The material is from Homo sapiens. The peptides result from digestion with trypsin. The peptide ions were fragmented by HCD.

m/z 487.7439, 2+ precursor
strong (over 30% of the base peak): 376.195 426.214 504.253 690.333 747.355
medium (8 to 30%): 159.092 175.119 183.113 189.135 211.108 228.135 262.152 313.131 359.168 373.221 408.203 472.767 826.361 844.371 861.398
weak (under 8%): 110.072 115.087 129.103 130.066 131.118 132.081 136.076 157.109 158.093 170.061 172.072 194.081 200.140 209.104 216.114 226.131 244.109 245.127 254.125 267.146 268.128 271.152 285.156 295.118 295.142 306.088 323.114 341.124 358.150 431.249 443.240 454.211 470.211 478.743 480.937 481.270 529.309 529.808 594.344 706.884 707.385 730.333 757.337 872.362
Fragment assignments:
- y1, 175.119
- y2, 262.152
- y3, 376.195
- y4, 504.253
- y5, 690.333
- y6, 747.355
- y7, 861.398
- b2, 228.135
- b3, 285.156
- y1-H2O, 157.109
- y1-NH3, 158.093
- y2-NH3, 245.127
- y3-NH3, 359.168
- y6-NH3, 730.333
- y7-NH3, 844.371
- b2-NH3, 211.108
- b3-H2O, 267.146
- b3-NH3, 268.128
- b4-NH3, 454.211
- a2, 200.140
- precursor-H2O 2+, 478.743
- internal-NG, 172.072
- internal-GW-CO, 216.114
- internal-GW, 244.109
- internal-NGW, 358.150
- imm(W), 159.092
Proposed peptides:
- LNGWQNSR (confidence 0.99)
PTMs: none
Elemental formula: C41H63N15O13
Protein match: Protein Smaug homolog 1 (SAMD4A, Q9UPU9)
Order not shown by the fragments: none